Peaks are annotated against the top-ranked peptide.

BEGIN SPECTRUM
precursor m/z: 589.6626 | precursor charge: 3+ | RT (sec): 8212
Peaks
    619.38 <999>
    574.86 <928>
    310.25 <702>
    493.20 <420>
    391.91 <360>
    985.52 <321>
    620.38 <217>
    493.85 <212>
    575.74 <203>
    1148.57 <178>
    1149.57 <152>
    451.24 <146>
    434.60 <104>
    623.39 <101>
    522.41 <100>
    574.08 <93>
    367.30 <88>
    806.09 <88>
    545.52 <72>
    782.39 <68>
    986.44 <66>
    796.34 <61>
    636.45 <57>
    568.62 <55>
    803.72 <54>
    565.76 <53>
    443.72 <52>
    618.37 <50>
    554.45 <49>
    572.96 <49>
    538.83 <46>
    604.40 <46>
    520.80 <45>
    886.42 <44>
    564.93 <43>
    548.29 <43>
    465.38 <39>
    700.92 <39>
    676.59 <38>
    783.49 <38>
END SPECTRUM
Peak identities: 310.25 = y3^2, 391.91 = y4^2, 434.60 = b4-H2O^2, 443.72 = b4^2, 451.24 = y1, 493.20 = b5^2, 522.41 = y2, 565.76 = b6-H2O^2, 574.86 = b6^2, 604.40 = b2-H2O, 619.38 = y3, 620.38 = y3 isotope, 623.39 = b7^2, 782.39 = y4, 783.49 = y4 isotope, 886.42 = b4, 985.52 = b5, 986.44 = b5 isotope, 1148.57 = b6, 1149.57 = b6 isotope
First choice: (+304.21)-MWTYVYPAK(+304.21)
Estimated confidence: 0.99
Competing matches: nothing close
Formula: C73[13C]14H129N13[15N]4O19S
Monoisotopic mass: 1765.9722 Da
Mass error: -3.5 ppm
Explained intensity: 78%
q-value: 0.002
From protein: Zinc finger protein 609 (ZNF609, O15014)
Protein's organism: Homo sapiens
Neutral mass: 1765.966 Da
Order taken from the database: M1-Y4

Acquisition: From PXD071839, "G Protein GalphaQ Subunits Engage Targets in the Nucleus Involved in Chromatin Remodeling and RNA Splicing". The biological source of the sample is Homo sapiens. Recorded for this sample: strain: HEK293A; material: cells; extract: streptavidin pulldown of biotinylated proteins; multiplexed conditions: Galphaq(Q209L)-TurboID, Galphaq(wild type)-TurboID, TurboID-CaaX control. Proteins were digested with trypsin. Fragment spectra were generated by CID and measured on Orbitrap Fusion. Fragments were measured at unit resolution, so match them within 0.5 m/z.